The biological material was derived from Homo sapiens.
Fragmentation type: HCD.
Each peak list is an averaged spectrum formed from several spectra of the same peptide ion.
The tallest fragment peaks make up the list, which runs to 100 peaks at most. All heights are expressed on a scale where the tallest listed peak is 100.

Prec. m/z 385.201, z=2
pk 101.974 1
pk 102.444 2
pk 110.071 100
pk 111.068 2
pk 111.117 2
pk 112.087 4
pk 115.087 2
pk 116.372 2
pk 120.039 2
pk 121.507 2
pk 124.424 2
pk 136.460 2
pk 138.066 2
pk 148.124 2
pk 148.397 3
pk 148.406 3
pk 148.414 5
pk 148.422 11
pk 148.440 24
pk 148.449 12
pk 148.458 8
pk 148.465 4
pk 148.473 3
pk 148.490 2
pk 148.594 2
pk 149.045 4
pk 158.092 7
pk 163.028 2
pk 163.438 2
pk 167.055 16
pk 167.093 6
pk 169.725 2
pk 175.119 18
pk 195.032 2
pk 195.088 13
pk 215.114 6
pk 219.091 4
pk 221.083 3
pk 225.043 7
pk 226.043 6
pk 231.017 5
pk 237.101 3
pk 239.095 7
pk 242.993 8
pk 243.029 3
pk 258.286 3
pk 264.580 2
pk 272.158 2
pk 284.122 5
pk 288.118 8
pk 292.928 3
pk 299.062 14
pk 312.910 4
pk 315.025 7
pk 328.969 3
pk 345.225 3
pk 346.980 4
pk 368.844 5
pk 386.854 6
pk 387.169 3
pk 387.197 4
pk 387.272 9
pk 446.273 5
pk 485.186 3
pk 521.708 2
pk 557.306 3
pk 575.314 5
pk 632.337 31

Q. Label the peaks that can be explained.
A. 110.07 (Imm-H); 632.34 (y6); 175.12 (y1); 195.09 (b2); 288.12 (internal-GET); 158.09 (y1-NH3); 167.09 (a2); 575.31 (y5); 446.27 (y4); 112.09 (Imm-R-NH3); 557.31 (y5-H2O); 345.23 (y3); 272.16 (internal-TVA)

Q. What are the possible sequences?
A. HGETVAR, probability 0.99

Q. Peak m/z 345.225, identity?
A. m/z 345.225 is labelled y3, which refers to the last 3 residues (VAR), charge 1+.